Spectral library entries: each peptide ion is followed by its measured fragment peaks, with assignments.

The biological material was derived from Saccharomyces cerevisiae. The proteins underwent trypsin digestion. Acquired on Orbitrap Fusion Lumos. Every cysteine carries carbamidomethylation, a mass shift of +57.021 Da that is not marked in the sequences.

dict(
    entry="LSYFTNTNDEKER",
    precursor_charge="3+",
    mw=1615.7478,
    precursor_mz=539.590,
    mzs=[120.081,129.102,136.076,173.129,175.119,201.123,207.113,216.098,221.128,223.108,226.082,244.093,249.123,251.103,283.144,304.161,311.139,346.176,382.233,399.260,432.256,437.250,446.212,494.723,496.313,503.234,517.773,536.320,544.752,545.249,553.758,561.299,610.272,618.287,627.292,634.331,635.291,635.387,676.327,692.811,699.819,700.317,708.824,722.421,728.330,734.822,743.334,743.833,749.359,751.289,752.341,790.370,819.438,822.330,836.463,864.386,891.417,958.462,975.490,988.436,1005.461,1089.483,1106.508,1253.576],
    intensities=[0.211,0.067,1.000,0.385,0.198,0.274,0.182,0.251,0.098,0.282,0.101,0.176,0.084,0.227,0.391,0.090,0.141,0.111,0.111,0.081,0.094,0.187,0.094,0.071,0.105,0.283,0.105,0.417,0.158,0.208,0.927,0.165,0.058,0.223,0.963,0.332,0.096,0.193,0.168,0.292,0.139,0.164,0.559,0.371,0.218,0.061,0.173,0.196,0.070,0.066,0.560,0.356,0.112,0.060,0.860,0.150,0.481,0.058,0.400,0.164,0.515,0.194,0.662,0.137],
    ion=["F immonium","","Y immonium","a(2)","y(1)","b(2)","","internal TN","internal FT-CO","internal SY-CO","","","internal FT","internal SY","internal YF-CO","y(2)","internal YF","b(3)-H2O","","","y(3)","","y(7)++","y(8)-NH3++","","y(8)++","","","y(9)-H2O++","y(9)-NH3++","y(9)++","y(4)","","y(10)-H2O++","y(10)++","","","","y(5)","","y(11)-H2O++","y(11)-NH3++","y(11)++","","","","y(12)-H2O++","y(12)-NH3++","","","y(12)++","y(6)","","","","","y(7)","","","y(8)-NH3","y(8)","y(9)-NH3","y(9)","y(10)"]
)
Certainty: very strong

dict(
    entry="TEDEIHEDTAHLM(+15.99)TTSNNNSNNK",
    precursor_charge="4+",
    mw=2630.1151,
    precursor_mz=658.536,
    mzs=[110.071,129.102,140.071,168.065,178.262,185.092,203.102,213.087,231.097,245.077,261.156,375.199,459.292,462.230,475.167,495.219,524.718,559.247,576.273,624.260,639.767,641.290,642.274,654.781,673.293,676.287,681.964,690.318,696.302,719.659,725.309,769.824,789.337,795.341,801.014,804.361,811.345,821.341,832.353,838.025,844.032,856.367,861.870,870.869,874.367,891.390,896.379,905.386,913.395,945.402,953.909,962.406,969.386,971.408,992.441,1005.425,1013.928,1022.443,1028.429,1076.462,1093.489,1123.449,1141.466,1240.524],
    intensities=[0.234,0.188,0.197,0.088,0.242,0.225,1.000,0.095,0.416,0.196,0.140,0.150,0.461,0.518,0.116,0.107,0.154,0.100,0.382,0.174,0.140,0.127,0.136,0.178,0.128,0.135,0.156,0.216,0.142,0.092,0.094,0.177,0.147,0.305,0.496,0.246,0.111,0.088,0.106,0.181,0.118,0.103,0.122,0.095,0.172,0.220,0.107,0.132,0.089,0.104,0.188,0.107,0.137,0.289,0.122,0.089,0.112,0.169,0.120,0.123,0.193,0.101,0.106,0.095],
    ion=["H immonium","y(1)-H2O","","","","","a(2)","b(2)-H2O","b(2)","internal ED","y(2)","y(3)","","y(4)","b(4)","internal DEIH","","y(5)-NH3","y(5)","","b(11)++","","","","y(6)-NH3","","y(18)+++","y(6)","b(12)++","y(19)+++","b(6)","b(13)++","","","y(21)+++","y(7)","b(14)-H2O++","","","","y(22)+++","","b(15)-H2O++","b(15)++","y(8)-NH3","y(8)","","b(16)-H2O++","","y(17)-NH3++","y(17)++","b(17)-H2O++","b(8)","b(17)++","y(9)","","y(18)-NH3++","y(18)++","b(18)++","y(10)-NH3","y(10)","b(10)-H2O","b(10)","y(11)"]
)
Certainty: very strong

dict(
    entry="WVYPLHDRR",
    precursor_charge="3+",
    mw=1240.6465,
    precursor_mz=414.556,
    mzs=[110.071,120.081,129.102,130.086,132.081,136.076,147.113,147.155,159.092,170.060,175.119,187.108,200.140,207.113,215.103,217.082,239.175,241.133,246.674,248.160,258.159,260.671,290.190,292.692,295.182,304.187,326.965,329.146,331.219,344.976,354.719,355.281,359.191,363.724,368.716,377.721,383.276,388.230,388.711,396.166,397.225,409.241,420.267,434.264,463.231,478.757,489.780,490.289,494.261,498.787,501.314,520.336,528.291,566.278,584.378,598.330,607.369,615.357,626.288,637.354,724.388,726.440,754.437,776.415],
    intensities=[0.397,0.262,0.371,0.215,0.136,0.305,0.298,0.087,0.315,0.412,0.447,0.642,0.089,0.123,0.125,0.156,0.104,0.203,0.101,0.320,0.203,0.291,0.125,0.124,0.183,0.300,0.106,0.092,0.221,0.797,0.242,0.211,0.100,0.161,0.313,0.247,0.539,0.305,0.109,0.103,0.551,0.197,0.086,0.144,0.134,0.543,0.110,0.138,0.085,0.091,0.230,0.161,0.443,0.086,0.233,0.162,0.103,1.000,0.090,0.147,0.265,0.084,0.165,0.084],
    ion=["H immonium","","","","","Y immonium","","","W immonium","","y(1)","","","","","","","","","","a(2)","","","","","","","","y(2)","","","","","","","","","","y(6)-NH3++","","y(6)++","","","","internal PLHD","y(7)++","","","","","","","y(8)++","y(4)-NH3","","","","","","","","","","y(6)-NH3"]
)
Certainty: very strong

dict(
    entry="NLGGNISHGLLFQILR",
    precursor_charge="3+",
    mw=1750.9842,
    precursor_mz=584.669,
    mzs=[110.071,118.032,120.081,141.102,155.118,175.119,178.259,183.113,200.139,225.098,228.134,229.093,240.160,288.203,311.172,314.183,339.166,342.178,377.182,378.734,382.233,394.209,401.287,429.210,470.759,517.270,526.275,529.347,535.281,538.275,546.326,548.257,548.835,549.983,566.268,567.224,573.318,575.828,578.997,592.351,614.424,623.290,648.894,659.409,676.415,705.917,713.494,734.426,736.372,753.931,754.428,756.464,762.937,767.928,789.499,819.479,824.471,826.575,849.460,902.583,954.529,959.604,1096.664,1183.696],
    intensities=[0.023,0.018,0.029,0.021,0.055,0.065,0.019,0.087,0.517,0.021,0.106,0.041,0.025,0.026,0.023,0.036,0.065,0.021,0.079,0.025,0.018,0.033,0.036,0.019,0.103,0.024,0.044,0.069,0.081,0.022,0.083,0.030,0.086,0.038,0.050,0.038,0.038,0.031,0.019,0.075,0.028,0.021,0.030,0.034,0.132,0.023,0.031,0.093,0.034,0.027,0.063,0.043,1.000,0.031,0.122,0.056,0.198,0.020,0.031,0.051,0.021,0.263,0.109,0.147],
    ion=["H immonium","","F immonium","","","y(1)","","","a(2)","internal SH","b(2)","internal GGN","","y(2)","","a(4)","","b(4)","","","","","y(3)","","","","","y(4)","","","","","y(9)++","","","","","","parent-NH3+++","y(10)++","","","y(11)++","","y(5)","y(12)++","","y(13)++","","y(14)-H2O++","y(14)-NH3++","","y(14)++","","y(6)","y(15)++","","","","y(7)","","y(8)","y(9)","y(10)"]
)
Certainty: very strong

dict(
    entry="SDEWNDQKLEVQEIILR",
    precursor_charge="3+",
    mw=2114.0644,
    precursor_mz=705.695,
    mzs=[118.032,120.081,129.102,136.076,147.113,147.153,148.060,157.061,159.092,173.128,175.071,175.119,187.144,201.087,201.123,203.066,228.134,229.118,235.093,240.160,243.134,244.165,261.144,288.203,330.129,332.108,342.177,377.234,401.287,514.371,546.289,613.850,620.884,643.414,655.323,660.811,676.403,715.412,742.353,742.428,754.449,771.473,790.941,799.450,838.477,855.437,870.543,883.977,892.490,914.442,945.526,948.008,948.495,957.010,969.479,982.560,999.586,1016.558,1082.565,1112.669,1115.604,1211.617,1240.765,1245.536],
    intensities=[0.162,0.214,0.304,0.213,0.147,0.125,0.301,0.168,0.341,0.385,0.188,0.333,0.122,0.214,0.294,0.456,0.229,0.140,0.189,0.207,0.121,0.211,0.198,0.152,0.186,0.385,0.121,0.174,0.310,0.500,0.156,0.271,0.152,0.781,0.188,0.126,0.187,0.137,0.778,0.193,0.142,1.000,0.178,0.642,0.230,0.293,0.710,0.163,0.508,0.162,0.207,0.118,0.141,0.250,0.601,0.118,0.626,0.118,0.229,0.555,0.203,0.137,0.125,0.218],
    ion=["","","","","","","","","W immonium","","a(2)","y(1)","","","internal EV-CO","b(2)","internal VQ","internal EV","","","internal LE","","","y(2)","","b(3)","","y(6)-H2O++","y(3)","y(4)","","","y(10)++","y(5)","","","y(11)-NH3++","","","y(12)++","y(6)-NH3","y(6)","y(13)-NH3++","y(13)++","","","y(7)","y(14)-NH3++","y(14)++","b(15)++","","y(15)-H2O++","y(15)-NH3++","y(15)++","","y(8)-NH3","y(8)","","","y(9)","","","y(10)","b(10)"]
)
Certainty: very strong